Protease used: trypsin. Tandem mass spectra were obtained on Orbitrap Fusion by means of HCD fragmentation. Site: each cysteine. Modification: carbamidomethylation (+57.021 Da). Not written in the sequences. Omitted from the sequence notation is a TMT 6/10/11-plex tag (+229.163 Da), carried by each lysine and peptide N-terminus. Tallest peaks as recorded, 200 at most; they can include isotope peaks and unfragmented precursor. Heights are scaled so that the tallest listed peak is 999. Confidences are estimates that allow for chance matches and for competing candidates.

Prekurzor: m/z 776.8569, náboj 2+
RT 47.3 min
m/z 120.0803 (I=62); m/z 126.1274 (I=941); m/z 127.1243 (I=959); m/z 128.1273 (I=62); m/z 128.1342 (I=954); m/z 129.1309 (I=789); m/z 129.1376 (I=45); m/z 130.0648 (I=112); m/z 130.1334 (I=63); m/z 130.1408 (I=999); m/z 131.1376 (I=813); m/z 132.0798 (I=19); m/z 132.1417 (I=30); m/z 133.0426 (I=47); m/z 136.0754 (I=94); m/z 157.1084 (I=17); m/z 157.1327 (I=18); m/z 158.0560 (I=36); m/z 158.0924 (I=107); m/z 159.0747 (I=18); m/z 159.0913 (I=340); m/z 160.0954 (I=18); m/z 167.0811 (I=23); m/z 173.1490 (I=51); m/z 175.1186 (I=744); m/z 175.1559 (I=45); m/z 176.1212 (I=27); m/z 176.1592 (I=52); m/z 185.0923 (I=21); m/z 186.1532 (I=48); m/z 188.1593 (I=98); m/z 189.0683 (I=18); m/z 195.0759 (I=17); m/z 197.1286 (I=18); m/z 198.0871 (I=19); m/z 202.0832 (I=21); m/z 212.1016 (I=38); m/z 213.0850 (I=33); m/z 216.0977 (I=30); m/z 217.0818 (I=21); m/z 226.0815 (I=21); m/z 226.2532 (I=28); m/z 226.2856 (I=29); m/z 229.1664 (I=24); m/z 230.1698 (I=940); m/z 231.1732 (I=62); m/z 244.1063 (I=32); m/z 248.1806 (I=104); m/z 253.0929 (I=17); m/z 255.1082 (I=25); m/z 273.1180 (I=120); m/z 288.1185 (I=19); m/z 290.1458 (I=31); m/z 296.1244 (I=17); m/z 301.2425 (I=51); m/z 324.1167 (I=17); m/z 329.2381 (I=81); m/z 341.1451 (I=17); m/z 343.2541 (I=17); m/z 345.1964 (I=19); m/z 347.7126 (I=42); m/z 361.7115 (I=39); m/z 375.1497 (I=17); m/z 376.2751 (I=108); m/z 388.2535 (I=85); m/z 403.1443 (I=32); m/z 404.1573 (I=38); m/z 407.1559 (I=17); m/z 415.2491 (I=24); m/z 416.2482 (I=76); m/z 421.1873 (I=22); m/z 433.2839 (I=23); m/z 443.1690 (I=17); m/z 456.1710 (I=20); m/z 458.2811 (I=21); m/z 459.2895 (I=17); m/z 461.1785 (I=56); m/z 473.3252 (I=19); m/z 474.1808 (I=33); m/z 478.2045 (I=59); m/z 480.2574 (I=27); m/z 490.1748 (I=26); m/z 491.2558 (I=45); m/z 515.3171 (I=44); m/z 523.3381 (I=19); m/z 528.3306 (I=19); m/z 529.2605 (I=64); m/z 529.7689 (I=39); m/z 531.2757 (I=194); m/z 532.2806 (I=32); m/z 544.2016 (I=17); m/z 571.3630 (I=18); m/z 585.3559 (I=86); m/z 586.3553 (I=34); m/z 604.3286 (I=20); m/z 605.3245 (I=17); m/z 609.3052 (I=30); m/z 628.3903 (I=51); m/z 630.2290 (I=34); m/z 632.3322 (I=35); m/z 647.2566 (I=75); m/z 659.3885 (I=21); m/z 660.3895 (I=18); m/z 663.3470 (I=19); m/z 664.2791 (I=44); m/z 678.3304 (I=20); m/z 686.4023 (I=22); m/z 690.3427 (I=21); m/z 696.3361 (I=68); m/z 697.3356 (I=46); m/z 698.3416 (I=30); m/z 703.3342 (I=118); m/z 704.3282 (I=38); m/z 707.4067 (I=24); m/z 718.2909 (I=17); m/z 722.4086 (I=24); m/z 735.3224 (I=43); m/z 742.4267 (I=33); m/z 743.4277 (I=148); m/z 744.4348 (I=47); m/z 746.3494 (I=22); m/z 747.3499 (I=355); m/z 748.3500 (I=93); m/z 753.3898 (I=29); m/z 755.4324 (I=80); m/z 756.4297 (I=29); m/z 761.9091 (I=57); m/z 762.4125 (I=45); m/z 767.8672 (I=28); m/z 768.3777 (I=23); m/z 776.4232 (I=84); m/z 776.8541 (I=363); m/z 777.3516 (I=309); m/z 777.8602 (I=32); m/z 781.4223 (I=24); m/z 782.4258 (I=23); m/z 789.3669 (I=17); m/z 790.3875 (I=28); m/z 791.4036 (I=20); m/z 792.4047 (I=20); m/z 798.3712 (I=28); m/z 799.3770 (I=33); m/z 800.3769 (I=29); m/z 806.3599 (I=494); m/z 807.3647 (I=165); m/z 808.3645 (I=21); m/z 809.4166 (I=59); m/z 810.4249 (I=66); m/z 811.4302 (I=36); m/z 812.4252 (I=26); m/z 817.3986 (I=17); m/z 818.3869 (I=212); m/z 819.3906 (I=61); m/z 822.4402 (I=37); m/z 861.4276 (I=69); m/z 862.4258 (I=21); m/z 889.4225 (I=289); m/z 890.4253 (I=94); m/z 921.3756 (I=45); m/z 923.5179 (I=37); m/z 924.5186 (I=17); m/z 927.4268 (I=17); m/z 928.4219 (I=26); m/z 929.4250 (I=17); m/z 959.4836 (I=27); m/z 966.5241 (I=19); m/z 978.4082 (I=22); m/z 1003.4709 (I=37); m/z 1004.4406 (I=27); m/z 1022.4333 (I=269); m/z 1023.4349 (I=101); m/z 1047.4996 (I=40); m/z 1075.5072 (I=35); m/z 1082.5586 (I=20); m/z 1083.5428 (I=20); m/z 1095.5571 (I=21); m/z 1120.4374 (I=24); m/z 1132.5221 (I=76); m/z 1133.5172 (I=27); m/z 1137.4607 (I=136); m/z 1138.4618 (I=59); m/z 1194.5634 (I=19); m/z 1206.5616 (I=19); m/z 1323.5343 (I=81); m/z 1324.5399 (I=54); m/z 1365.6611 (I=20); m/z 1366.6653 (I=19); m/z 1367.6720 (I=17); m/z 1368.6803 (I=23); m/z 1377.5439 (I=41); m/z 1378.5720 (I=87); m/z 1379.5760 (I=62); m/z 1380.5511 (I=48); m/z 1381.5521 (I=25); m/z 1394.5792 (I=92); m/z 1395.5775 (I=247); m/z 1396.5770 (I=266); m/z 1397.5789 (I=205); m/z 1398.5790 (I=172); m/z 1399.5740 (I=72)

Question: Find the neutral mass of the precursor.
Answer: First m/z − 1.00728, then × 2: 1551.699 Da.

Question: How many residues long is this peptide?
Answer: Residues: 11.

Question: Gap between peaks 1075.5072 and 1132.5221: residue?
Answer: Subtraction gives 57.0149, which matches the residue mass of glycine (G) (57.0215).

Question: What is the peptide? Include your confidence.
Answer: WDTDAAWGMDR [secure, 99%]

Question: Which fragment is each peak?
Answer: [(175.1186, "y1"), (290.1458, "y2"), (421.1873, "y3"), (478.2045, "y4"), (664.2791, "y5"), (735.3224, "y6"), (806.3599, "y7"), (1022.4333, "y9"), (1137.4607, "y10"), (416.2482, "b1"), (531.2757, "b2"), (747.3499, "b4"), (818.3869, "b5"), (889.4225, "b6"), (1075.5072, "b7"), (1132.5221, "b8"), (157.1084, "y1-H2O"), (158.0924, "y1-NH3"), (273.1180, "y2-NH3"), (404.1573, "y3-NH3"), (461.1785, "y4-NH3"), (647.2566, "y5-NH3"), (718.2909, "y6-NH3"), (1120.4374, "y10-NH3"), (388.2535, "a1"), (604.3286, "a3"), (790.3875, "a5"), (861.4276, "a6"), (776.8541, "prec 2+"), (189.0683, "int GM"), (217.0818, "int DT"), (244.1063, "int WG"), (288.1185, "int TDA"), (375.1497, "int WGM"), (403.1443, "int DTDA"), (490.1748, "int WGMD"), (159.0913, "imm. W"), (230.1698, "cleaved tag"), (126.1274, "tag reporter"), (127.1243, "tag reporter"), (128.1273, "tag reporter"), (128.1342, "tag reporter"), (129.1309, "tag reporter"), (129.1376, "tag reporter"), (130.1334, "tag reporter"), (130.1408, "tag reporter"), (131.1376, "tag reporter"), (132.1417, "tag reporter 13C"), (160.0954, "imm. W 13C"), (176.1212, "y1 13C"), (231.1732, "cleaved tag 13C"), (532.2806, "b2 13C"), (748.3500, "b4 13C"), (777.3516, "prec 2+ 13C"), (777.8602, "prec 2+ 13C2"), (807.3647, "y7 13C"), (808.3645, "y7 13C2"), (819.3906, "b5 13C"), (862.4258, "a6 13C"), (890.4253, "b6 13C"), (1023.4349, "y9 13C"), (1133.5172, "b8 13C"), (1138.4618, "y10 13C")]

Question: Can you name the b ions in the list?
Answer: b1, b2, b4, b5, b6, b7 and b8.

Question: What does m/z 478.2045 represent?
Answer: The peak at m/z 478.2045 is assigned to y4, which represents the last 4 residues (GMDR), charge 1+.

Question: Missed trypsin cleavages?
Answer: There are none.